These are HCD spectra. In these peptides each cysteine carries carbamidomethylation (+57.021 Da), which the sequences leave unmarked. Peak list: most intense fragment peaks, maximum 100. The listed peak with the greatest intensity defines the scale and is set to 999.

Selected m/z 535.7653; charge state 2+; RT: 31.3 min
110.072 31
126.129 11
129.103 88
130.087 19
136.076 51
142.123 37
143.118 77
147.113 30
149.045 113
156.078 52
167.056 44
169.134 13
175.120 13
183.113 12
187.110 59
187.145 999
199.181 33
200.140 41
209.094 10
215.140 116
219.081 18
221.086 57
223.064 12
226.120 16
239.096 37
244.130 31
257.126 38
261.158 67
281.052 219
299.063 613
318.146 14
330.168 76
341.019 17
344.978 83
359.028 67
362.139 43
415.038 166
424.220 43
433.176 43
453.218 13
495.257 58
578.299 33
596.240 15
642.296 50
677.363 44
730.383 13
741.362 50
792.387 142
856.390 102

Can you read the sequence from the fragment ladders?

Precursor m/z 535.7653 at 2+ works out to 1069.516 Da neutral mass.

y-ion series, C-terminus onward, starting at 19.018 (water plus a proton):
y1 147.113: +128.095 = K
y2 261.158: +114.045 = N
y3 424.220: +163.062 = Y
y4 495.257: +71.037 = A
y5 642.296: +147.039 = M(+15.99)
y6 741.362: +99.066 = V
y7 856.390: +115.028 = D
Subtracting the last y ion from MH+: 214.13 = a gap consistent with L/I + T

The b series is read from the N-terminus and starts from a proton (1.007):
b2 215.140: +214.133 = a gap consistent with L/I + T
b3 330.168: +115.028 = D

What the steps support is [214.133]DVM(ox)AYNK; they leave the rest open.

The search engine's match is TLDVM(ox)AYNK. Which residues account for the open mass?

TL accounts for the 214.133 gap (calc. 214.132).
Total: 1069.511 Da calculated, 1069.516 Da from the precursor.

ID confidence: high
Peak identities: 147.113 (y1), 261.158 (y2), 424.220 (y3), 495.257 (y4), 642.296 (y5), 741.362 (y6), 856.390 (y7), 215.140 (b2), 330.168 (b3), 129.103 (y1-H2O), 130.087 (y1-NH3), 244.130 (y2-NH3), 578.299 (y5-CH4SO), 677.363 (y6-CH4SO), 792.387 (y7-CH4SO), 187.145 (a2), 219.081 (int(M(ox)A)), 318.146 (int(VM(ox)A)), 362.139 (int(DVM(ox))), 433.176 (int(DVM(ox)A)), 136.076 (immonium Y)